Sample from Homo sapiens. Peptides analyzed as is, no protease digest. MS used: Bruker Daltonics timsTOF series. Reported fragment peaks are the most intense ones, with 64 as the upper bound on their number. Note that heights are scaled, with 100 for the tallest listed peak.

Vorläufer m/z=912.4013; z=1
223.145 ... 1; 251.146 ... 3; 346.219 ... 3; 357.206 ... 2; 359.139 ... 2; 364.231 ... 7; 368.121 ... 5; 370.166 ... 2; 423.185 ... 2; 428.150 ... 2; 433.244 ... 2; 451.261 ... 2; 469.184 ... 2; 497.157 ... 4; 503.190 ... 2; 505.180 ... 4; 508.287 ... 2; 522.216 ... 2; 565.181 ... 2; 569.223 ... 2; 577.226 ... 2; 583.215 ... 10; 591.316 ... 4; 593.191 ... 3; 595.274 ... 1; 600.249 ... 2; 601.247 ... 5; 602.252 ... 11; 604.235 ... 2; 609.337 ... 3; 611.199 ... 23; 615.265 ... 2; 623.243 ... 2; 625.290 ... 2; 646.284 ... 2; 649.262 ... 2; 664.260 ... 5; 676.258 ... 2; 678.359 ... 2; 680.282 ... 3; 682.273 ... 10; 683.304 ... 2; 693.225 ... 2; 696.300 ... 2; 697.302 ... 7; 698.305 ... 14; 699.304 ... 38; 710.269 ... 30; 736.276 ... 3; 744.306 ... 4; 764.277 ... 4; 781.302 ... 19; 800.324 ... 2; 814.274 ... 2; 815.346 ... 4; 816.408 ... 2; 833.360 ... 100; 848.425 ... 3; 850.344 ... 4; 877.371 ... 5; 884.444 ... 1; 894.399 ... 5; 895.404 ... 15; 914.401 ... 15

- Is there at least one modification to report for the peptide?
  None.

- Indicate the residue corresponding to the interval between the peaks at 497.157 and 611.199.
  They sit 114.042 apart, and that matches asparagine (N) (residue mass 114.043).

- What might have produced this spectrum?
  DHDENVAL
Reliability: very strong, 99%

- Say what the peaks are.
  b4 at 497.157, b5-H2O at 593.191, b5 at 611.199, a6 at 682.273, b6 at 710.269, b7-NH3 at 764.277, b7 at 781.302

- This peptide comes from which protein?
  Transportin-2 (TNPO2, O14787), residues 265 to 272.

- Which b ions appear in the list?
  b4, b5, b6 and b7.